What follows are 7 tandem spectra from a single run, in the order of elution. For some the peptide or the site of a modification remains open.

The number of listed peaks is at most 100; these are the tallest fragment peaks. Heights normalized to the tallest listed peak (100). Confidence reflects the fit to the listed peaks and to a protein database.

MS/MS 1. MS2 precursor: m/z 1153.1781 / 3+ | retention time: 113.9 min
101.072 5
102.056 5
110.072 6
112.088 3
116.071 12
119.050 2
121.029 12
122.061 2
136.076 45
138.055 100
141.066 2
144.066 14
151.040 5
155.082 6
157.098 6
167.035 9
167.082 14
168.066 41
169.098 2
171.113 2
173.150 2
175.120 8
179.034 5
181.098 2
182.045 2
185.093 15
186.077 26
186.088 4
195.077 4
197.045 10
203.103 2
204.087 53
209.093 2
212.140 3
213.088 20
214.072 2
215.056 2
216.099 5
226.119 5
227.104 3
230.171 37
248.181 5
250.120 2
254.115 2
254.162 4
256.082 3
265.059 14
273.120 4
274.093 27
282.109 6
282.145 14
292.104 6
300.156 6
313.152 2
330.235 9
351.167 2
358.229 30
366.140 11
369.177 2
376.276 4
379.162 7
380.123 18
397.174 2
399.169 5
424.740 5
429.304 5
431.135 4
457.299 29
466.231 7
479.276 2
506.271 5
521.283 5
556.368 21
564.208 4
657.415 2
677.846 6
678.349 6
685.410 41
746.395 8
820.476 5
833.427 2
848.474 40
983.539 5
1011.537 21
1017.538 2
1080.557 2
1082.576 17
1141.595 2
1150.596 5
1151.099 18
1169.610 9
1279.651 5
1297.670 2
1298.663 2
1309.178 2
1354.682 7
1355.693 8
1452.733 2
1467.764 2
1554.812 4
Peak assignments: 116.071 is y1 +P | 380.123 is y3 +PS(+79.97) | 564.208 is y5 +PS | 358.229 is b1 +(+229.16)-Q | 457.299 is b2 +V | 556.368 is b3 +V | 685.410 is b4 +E | 848.474 is b5 +Y | 1011.537 is b6 +Y | 1082.576 is b7 +A | 1169.610 is b8 +S | 1297.670 is b9 +Q | 1354.682 is b10 +G | 1467.764 is b11 +I | 1554.812 is b12 +S | 185.093 is y2-H3PO4 | 265.059 is y2-H2O | 282.145 is y3-H3PO4 | 369.177 is y4-H3PO4 | 466.231 is y5-H3PO4 | 1279.651 is b9-H2O | 1150.596 is b20-H3PO4++ | 330.235 is a1 | 429.304 is a2 | 657.415 is a4 | 820.476 is a5 | 983.539 is a6 | 226.119 is int PGA | 273.120 is int SQG | 313.152 is int SPGA | 479.276 is int PGAPR | 101.072 is imm Q | 102.056 is imm E | 112.088 is imm R-NH3 | 136.076 is imm Y | 230.171 is intact tag | 1298.663 is b9 M+1 | 1355.693 is b10 M+1
Peptide: (+229.16)-QVVEYYASQGISPGAPRPST(+79.97)PAM(+15.99)T(+79.97)PSPS(+79.97)P (tentative) / (+229.16)-QVVEYYASQGISPGAPRPS(+79.97)TPAM(+15.99)T(+79.97)PSPS(+79.97)P (doubtful) / (+229.16)-QVVEYYASQGIS(+79.97)PGAPRPSTPAM(+15.99)T(+79.97)PSPS(+79.97)P (doubtful) / (+229.16)-QVVEYYASQGISPGAPRPST(+79.97)PAM(+15.99)T(+79.97)PS(+79.97)PSP (doubtful)
Positional isomers that this scan does not fully resolve.
Neutral mass: 3456.512 Da

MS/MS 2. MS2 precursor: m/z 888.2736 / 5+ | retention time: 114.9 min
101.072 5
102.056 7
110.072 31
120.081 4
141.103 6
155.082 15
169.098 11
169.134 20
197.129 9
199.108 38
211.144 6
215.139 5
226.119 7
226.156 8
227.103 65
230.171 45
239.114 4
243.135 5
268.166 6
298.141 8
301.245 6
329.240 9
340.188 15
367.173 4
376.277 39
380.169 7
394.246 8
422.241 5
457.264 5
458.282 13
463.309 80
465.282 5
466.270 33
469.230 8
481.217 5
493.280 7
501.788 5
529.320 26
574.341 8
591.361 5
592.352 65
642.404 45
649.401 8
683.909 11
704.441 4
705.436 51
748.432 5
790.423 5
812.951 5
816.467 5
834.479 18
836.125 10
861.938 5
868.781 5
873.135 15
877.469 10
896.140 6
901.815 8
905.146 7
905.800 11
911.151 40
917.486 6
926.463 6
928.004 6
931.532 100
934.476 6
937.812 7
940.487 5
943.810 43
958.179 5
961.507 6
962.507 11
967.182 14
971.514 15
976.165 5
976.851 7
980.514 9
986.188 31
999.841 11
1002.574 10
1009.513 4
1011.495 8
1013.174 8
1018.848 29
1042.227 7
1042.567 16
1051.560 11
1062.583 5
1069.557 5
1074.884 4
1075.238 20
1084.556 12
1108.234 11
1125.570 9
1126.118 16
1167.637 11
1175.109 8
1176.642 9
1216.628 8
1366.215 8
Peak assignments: 376.277 is y1 +K(+229.16) | 463.309 is y2 +S | 592.352 is y3 +E | 705.436 is y4 +L | 834.479 is y5 +E | 931.532 is y6 +P | 466.270 is y6++ | 1002.574 is y7 +A | 501.788 is y7++ | 329.240 is b1 +(+229.16)-V | 458.282 is b2 +E | 529.320 is b3 +A | 642.404 is b4 +I | 649.401 is b8++ | 861.938 is b11++ +S(+79.97)EE | 926.463 is b12++ +E | 1125.570 is b16++ | 1175.109 is b17++ +V | 905.800 is b20+++ +THQ | 943.810 is b21+++ +N | 976.165 is b22+++ +P | 999.841 is b23+++ +A | 1018.848 is b24+++ +G | 574.341 is y3-H2O | 816.467 is y5-H2O | 457.264 is y6-H2O++ | 493.280 is y7-NH3++ | 683.909 is b9-H3PO4++ | 748.432 is b10-H3PO4++ | 812.951 is b11-H3PO4++ | 877.469 is b12-H3PO4++ | 928.004 is b13-H3PO4++ | 971.514 is b14-H3PO4++ | 1011.495 is b14-H2O++ | 1126.118 is b17-H3PO4++ | 1176.642 is b18-H3PO4++ | 1216.628 is b18-H2O++ | 1366.215 is b21-H3PO4++ | 301.245 is a1 | 141.103 is int PA-CO | 155.082 is int GP | 169.098 is int PA | 169.134 is int PV-CO | 197.129 is int PV | 199.108 is int PE-CO | 211.144 is int IP | 215.139 is int EL-CO | 226.119 is int PAG | 227.103 is int PE | 239.114 is int TH | 243.135 is int EL | 268.166 is int PVA | 298.141 is int APE | 340.188 is int PEL | 367.173 is int THQ | 380.169 is int HQN | 422.241 is int PAGPV | 469.230 is int PELE | 481.217 is int THQN | 101.072 is imm Q | 102.056 is imm E | 110.072 is imm H | 230.171 is intact tag
Peptide: (+229.16)-VEAIPNSK(+229.16)S(+79.97)EEETSPLVTHQNPAGPVAIAPELESK(+229.16) via the M+1 peak (leaning) / (+229.16)-VEAIPNS(+79.97)K(+229.16)SEEETSPLVTHQNPAGPVAIAPELESK(+229.16) via the M+1 peak (doubtful) / (+229.16)-VEAIPNSK(+229.16)S(+79.97)EEETSPLVTHQN(+0.98)PAGPVAIAPELESK(+229.16) (doubtful)
Neutral mass: 4436.332 Da (M+1 peak)

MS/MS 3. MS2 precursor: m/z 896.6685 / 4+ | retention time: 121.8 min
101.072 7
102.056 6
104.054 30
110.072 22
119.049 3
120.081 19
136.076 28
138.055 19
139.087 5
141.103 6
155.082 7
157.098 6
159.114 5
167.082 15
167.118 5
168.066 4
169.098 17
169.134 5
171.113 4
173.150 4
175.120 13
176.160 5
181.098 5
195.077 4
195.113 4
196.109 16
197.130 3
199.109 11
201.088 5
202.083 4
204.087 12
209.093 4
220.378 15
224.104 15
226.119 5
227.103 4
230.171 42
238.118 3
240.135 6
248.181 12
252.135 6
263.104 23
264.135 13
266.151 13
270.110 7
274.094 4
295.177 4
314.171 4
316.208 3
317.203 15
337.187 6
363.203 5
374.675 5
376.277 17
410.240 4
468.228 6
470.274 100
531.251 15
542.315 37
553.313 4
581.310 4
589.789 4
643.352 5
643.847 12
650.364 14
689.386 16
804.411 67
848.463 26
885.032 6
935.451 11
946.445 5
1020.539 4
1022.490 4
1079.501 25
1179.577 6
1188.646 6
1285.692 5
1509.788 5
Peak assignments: 175.120 is y1 +R | 470.274 is y4 +PPT | 374.675 is y6++ +PT(+79.97) | 946.445 is y8 +PT | 317.203 is b1 +(+229.16)-S | 542.315 is b4 +PGA | 689.386 is b5 +F | 804.411 is b6 +D | 935.451 is b7 +M | 1022.490 is b8 +S | 1079.501 is b9 +G | 553.313 is y5-H3PO4 | 650.364 is y6-H3PO4 | 848.463 is y8-H3PO4 | 1188.646 is y12-H3PO4 | 1285.692 is y13-H3PO4 | 643.352 is y13-H3PO4++ | 141.103 is int PA-CO | 155.082 is int PG | 157.098 is int GV | 167.118 is int PP-CO | 169.098 is int PA | 171.113 is int TP-CO | 181.098 is int TP-H2O | 195.113 is int PP | 199.109 is int TP | 201.088 is int AE | 202.083 is int GGS | 226.119 is int PGA | 240.135 is int PAA | 263.104 is int FD | 266.151 is int PPA | 314.171 is int LAE | 337.187 is int PPAA | 363.203 is int PPPA | 102.056 is imm E | 104.054 is imm M | 120.081 is imm F | 230.171 is intact tag
Peptide: (+229.16)-SPGAFDMSGVGGSLAESVGS(+79.97)PPPAATPTPT(+79.97)PPTR via the M+1 peak (tentative) / (+229.16)-SPGAFDMSGVGGS(+79.97)LAESVGSPPPAATPTPT(+79.97)PPTR via the M+1 peak (doubtful) / (+229.16)-SPGAFDMSGVGGSLAES(+79.97)VGSPPPAATPTPT(+79.97)PPTR via the M+1 peak (doubtful)
Positional isomers that this scan does not fully resolve.
Neutral mass: 3582.645 Da (M+1 peak)

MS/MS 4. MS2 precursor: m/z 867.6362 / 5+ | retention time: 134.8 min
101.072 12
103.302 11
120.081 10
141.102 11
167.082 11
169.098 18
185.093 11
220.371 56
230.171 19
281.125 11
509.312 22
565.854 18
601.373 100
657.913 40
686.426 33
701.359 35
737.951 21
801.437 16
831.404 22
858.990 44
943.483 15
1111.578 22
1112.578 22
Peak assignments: 701.359 is y6 | 943.483 is y8 +LE | 1111.578 is y10 +PA | 509.312 is b5++ | 565.854 is b6++ +L | 601.373 is b7++ +A | 657.913 is b8++ +L | 686.426 is b9++ +G | 141.102 is int AP-CO | 167.082 is int PS-H2O | 169.098 is int AP | 185.093 is int PS | 101.072 is imm Q | 120.081 is imm F | 230.171 is intact tag | 1112.578 is y10 M+1
Peptide: (+229.16)-K(+229.16)GFPELALGTQDAGSEGAADDVAPSS(+79.97)PNPALEAPTQER via the M+2 peak (tentative) / (+229.16)-K(+229.16)GFPELALGTQDAGSEGAADDVAPS(+79.97)SPNPALEAPTQER via the M+2 peak (doubtful) / (+229.16)-K(+229.16)GFPELALGTQDAGS(+79.97)EGAADDVAPSSPNPALEAPTQER via the M+2 peak (doubtful)
Positional isomers that this scan does not fully resolve.
Neutral mass: 4333.145 Da (M+2 peak)

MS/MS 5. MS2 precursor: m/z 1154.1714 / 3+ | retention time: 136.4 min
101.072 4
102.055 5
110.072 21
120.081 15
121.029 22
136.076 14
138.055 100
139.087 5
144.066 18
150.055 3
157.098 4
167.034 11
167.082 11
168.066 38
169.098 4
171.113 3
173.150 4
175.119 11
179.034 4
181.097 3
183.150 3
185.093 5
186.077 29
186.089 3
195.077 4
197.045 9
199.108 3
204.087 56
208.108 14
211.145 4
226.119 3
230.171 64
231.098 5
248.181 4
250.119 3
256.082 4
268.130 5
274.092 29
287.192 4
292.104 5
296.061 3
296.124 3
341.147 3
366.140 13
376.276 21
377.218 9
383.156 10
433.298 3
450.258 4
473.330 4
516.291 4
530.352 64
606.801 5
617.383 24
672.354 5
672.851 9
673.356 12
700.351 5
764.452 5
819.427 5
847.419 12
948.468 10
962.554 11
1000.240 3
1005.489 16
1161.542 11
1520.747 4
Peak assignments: 376.276 is y1 +K(+229.16) | 433.298 is y2 +G | 530.352 is y3 +P | 617.383 is y4 +S | 764.452 is y5 +F | 962.554 is y7 +PT | 287.192 is b1 +(+229.16)-G | 450.258 is b2 +Y | 700.351 is b4 +SY | 847.419 is b5 +F | 948.468 is b6 +T | 1005.489 is b7 +G | 516.291 is y8-H3PO4++ | 672.851 is y11-H3PO4++ | 1161.542 is b9-H3PO4 | 672.354 is a4 | 819.427 is a5 | 102.055 is imm E | 120.081 is imm F | 136.076 is imm Y | 230.171 is intact tag | 673.356 is y11-H3PO4++ M+1
Peptide: (+229.16)-GYSYFTGSS(+79.97)PPLS(+79.97)PSTPSES(+79.97)PTFSPGK(+229.16) (leaning) / (+229.16)-GYSYFTGS(+79.97)SPPLS(+79.97)PSTPSES(+79.97)PTFSPGK(+229.16) (doubtful)
Positional isomers that this scan does not fully resolve.
Neutral mass: 3459.492 Da

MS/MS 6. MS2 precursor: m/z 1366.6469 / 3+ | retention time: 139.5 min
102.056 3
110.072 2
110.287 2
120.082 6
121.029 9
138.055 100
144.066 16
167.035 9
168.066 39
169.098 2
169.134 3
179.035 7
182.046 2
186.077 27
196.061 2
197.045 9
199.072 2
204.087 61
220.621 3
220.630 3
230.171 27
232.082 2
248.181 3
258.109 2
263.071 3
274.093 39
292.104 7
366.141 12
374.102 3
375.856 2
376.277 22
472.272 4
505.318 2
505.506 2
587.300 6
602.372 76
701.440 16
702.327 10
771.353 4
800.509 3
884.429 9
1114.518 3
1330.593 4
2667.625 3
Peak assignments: 376.277 is y1 +K(+229.16) | 505.318 is y2 +E | 602.372 is y3 +P | 701.440 is y4 +V | 800.509 is y5 +V | 472.272 is b2 +(+229.16)-NQ | 587.300 is b3 +D | 702.327 is b4 +D | 771.353 is b5-H3PO4 | 884.429 is b6-H3PO4 | 1114.518 is b8-H3PO4 | 1330.593 is b10-H3PO4 | 102.056 is imm E | 120.082 is imm F | 230.171 is intact tag
Peptide: (+229.16)-NQDDS(+79.97)LTETDTLEITDQDM(+15.99)FGDVSTSLVVPEK(+229.16) via the M+1 peak (tentative) / (+229.16)-NQDDSLTETDTLEITDQDM(+15.99)FGDVSTS(+79.97)LVVPEK(+229.16) via the M+1 peak (doubtful) / (+229.16)-NQDDSLTETDTLEITDQDM(+15.99)FGDVS(+79.97)TSLVVPEK(+229.16) via the M+1 peak (doubtful) / (+229.16)-NQDDSLTETDTLEITDQDM(+15.99)FGDVST(+79.97)SLVVPEK(+229.16) via the M+1 peak (doubtful)
Positional isomers that this scan does not fully resolve.
Neutral mass: 4096.919 Da (M+1 peak)

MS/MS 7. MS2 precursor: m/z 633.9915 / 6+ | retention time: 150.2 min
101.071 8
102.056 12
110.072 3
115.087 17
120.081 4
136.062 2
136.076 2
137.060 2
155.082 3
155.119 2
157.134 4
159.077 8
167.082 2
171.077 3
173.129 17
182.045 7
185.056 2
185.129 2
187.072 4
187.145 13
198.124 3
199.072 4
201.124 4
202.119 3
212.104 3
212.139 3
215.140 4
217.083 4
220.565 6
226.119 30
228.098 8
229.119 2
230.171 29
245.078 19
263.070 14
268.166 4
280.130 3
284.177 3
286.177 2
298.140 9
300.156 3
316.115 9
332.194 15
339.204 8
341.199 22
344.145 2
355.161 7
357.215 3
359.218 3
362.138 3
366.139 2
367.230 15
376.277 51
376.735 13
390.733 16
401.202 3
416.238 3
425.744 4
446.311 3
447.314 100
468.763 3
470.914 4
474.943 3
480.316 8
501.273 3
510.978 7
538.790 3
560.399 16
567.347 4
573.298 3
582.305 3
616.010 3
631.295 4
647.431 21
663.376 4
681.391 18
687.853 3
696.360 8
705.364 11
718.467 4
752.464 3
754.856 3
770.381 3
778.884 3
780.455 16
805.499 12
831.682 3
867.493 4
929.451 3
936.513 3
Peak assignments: 376.277 is y1 +K(+229.16) | 447.314 is y2 +A | 560.399 is y3 +L | 647.431 is y4 +S | 718.467 is y5 +A | 805.499 is y6 +S | 367.230 is b1 +(+229.16)-H | 480.316 is b2 +L | 567.347 is b3 +S | 284.177 is b3++ | 681.391 is b4 +N | 341.199 is b4++ | 780.455 is b5 +V | 390.733 is b5++ | 867.493 is b6 +S | 663.376 is b4-H2O | 332.194 is b4-H2O++ | 936.513 is b7-H3PO4 | 468.763 is b7-H3PO4++ | 631.295 is b10-H2O++ | 705.364 is b12-H3PO4++ | 778.884 is b13-H3PO4++ | 929.451 is b16-H3PO4++ | 752.464 is a5 | 157.134 is int LA-CO | 159.077 is int TG | 173.129 is int LS-CO | 185.129 is int LA | 187.072 is int AD | 187.145 is int TL-CO | 198.124 is int PQ-CO | 201.124 is int LS | 215.140 is int TL | 217.083 is int DE-CO | 226.119 is int PQ | 229.119 is int ID | 245.078 is int DE | 263.070 is int DM(+15.99) | 268.166 is int LAT-H2O | 286.177 is int LAT | 300.156 is int LAD | 316.115 is int ADE | 339.204 is int PQL | 344.145 is int DEV | 357.215 is int ATLA | 362.138 is int DM(+15.99)V | 401.202 is int TLAD | 101.071 is imm Q | 102.056 is imm E | 110.072 is imm H | 230.171 is intact tag
Peptide: (+229.16)-HLSNVSS(+79.97)TGSIDM(+15.99)VDSPQLATLADEVSASLAK(+229.16) via the M+1 peak (tentative) / (+229.16)-HLSNVSSTGS(+79.97)IDM(+15.99)VDSPQLATLADEVSASLAK(+229.16) via the M+1 peak (doubtful) / (+229.16)-HLSNVSST(+79.97)GSIDM(+15.99)VDSPQLATLADEVSASLAK(+229.16) via the M+1 peak (doubtful)
Positional isomers that this scan does not fully resolve.
Neutral mass: 3797.905 Da (M+1 peak)

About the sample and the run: The sample material stems from Mus musculus. Sample conditions: method: TMT labelled, phosphopeptide enrichment, LC-MS/MS. Enzyme: trypsin. Peptides were fragmented with HCD.